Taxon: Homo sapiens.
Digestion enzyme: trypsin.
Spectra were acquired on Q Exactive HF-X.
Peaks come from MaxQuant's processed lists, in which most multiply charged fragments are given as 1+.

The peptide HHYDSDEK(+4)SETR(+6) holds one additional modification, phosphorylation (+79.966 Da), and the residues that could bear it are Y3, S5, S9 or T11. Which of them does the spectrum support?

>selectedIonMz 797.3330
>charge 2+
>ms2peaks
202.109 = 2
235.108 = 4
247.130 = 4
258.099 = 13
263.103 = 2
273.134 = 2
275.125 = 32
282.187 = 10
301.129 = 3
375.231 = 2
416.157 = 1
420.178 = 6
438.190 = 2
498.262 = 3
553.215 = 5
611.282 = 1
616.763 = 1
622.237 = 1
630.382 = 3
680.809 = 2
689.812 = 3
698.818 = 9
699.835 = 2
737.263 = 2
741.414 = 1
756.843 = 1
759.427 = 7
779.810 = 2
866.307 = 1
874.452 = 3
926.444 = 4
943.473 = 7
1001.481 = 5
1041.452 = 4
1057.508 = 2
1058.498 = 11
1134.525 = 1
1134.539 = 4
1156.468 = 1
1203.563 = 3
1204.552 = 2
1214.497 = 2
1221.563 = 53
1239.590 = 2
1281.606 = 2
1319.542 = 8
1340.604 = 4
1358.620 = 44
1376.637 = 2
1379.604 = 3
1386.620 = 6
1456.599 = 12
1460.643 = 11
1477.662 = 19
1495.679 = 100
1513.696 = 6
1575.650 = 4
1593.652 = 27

S5, not Y3, is consistent with b3 at 438.190, b4 at 553.215 and y8 at 1041.452. Modification at S5 explains y4 at 498.262, y5 at 630.382 and y6 at 759.427; modification at S9 does not. S5 accounts for y2 at 282.187, y5 at 630.382 and y6 at 759.427, which T11 cannot do. S5 carries the modification: HHYDS(ph)DEK(+4)SETR(+6).

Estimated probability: 99%
Peak identities:
| m/z | ion |
|---|---|
| 247.130 | a2 |
| 273.134 | int HY-CO |
| 275.125 | b2 |
| 282.187 | y2 |
| 301.129 | int HY |
| 416.157 | int HYD |
| 420.178 | b3-H2O |
| 438.190 | b3 |
| 498.262 | y4 |
| 553.215 | b4 |
| 611.282 | y10-H3PO4^2+ |
| 622.237 | b5-H3PO4 |
| 630.382 | y5 |
| 737.263 | b6-H3PO4 |
| 741.414 | y6-H2O |
| 759.427 | y6 |
| 866.307 | b7-H3PO4 |
| 874.452 | y7 |
| 943.473 | y8-H3PO4 |
| 1041.452 | y8 |
| 1058.498 | y9-H3PO4 |
| 1156.468 | y9 |
| 1214.497 | b10-H3PO4 |
| 1221.563 | y10-H3PO4 |
| 1319.542 | y10 |
| 1358.620 | y11-H3PO4 |
| 1456.599 | y11 |
| 1593.652 | precursor |